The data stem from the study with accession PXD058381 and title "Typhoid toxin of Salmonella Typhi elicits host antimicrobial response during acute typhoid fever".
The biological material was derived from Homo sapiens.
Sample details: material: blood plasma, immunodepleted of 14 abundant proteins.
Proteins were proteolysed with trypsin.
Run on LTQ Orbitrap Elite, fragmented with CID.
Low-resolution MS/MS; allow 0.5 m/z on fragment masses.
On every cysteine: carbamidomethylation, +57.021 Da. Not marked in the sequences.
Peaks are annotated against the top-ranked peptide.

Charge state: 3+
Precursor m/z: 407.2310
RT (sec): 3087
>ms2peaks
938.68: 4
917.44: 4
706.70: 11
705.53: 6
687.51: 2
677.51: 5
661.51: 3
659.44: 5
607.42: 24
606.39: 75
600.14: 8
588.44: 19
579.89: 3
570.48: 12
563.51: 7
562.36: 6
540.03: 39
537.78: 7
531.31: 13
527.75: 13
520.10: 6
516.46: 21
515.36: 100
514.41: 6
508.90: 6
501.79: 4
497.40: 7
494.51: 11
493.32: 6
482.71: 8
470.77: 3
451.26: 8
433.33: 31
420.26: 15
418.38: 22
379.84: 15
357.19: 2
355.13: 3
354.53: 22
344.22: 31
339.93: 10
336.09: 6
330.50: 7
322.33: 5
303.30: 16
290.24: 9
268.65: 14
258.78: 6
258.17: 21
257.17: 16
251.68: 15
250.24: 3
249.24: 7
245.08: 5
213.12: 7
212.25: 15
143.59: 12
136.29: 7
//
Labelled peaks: 303.30 is y2 | 418.38 is y3 | 515.36 is y4 | 258.17 is y4(2+) | 482.71 is y8(2+) | 540.03 is y9(2+) | 257.17 is b2 | 493.32 is b4 | 606.39 is b5 | 705.53 is b6 | 917.44 is b8 | 497.40 is y4-18 | 687.51 is b6-18 | 344.22 is b6-18(2+) | 516.46 is y4 13C | 607.42 is b5 13C
Call: (fo)-IDVHLVPDRK [90%]
Modifications: formylation on the N-terminus
Precursor error: -0.7 ppm
Share of listed intensity explained: 51%
Cleavages seen: 7 of 9
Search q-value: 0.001
Measured neutral mass: 1218.671 Da
Stretches of unproven order: V3-H4, R9-K10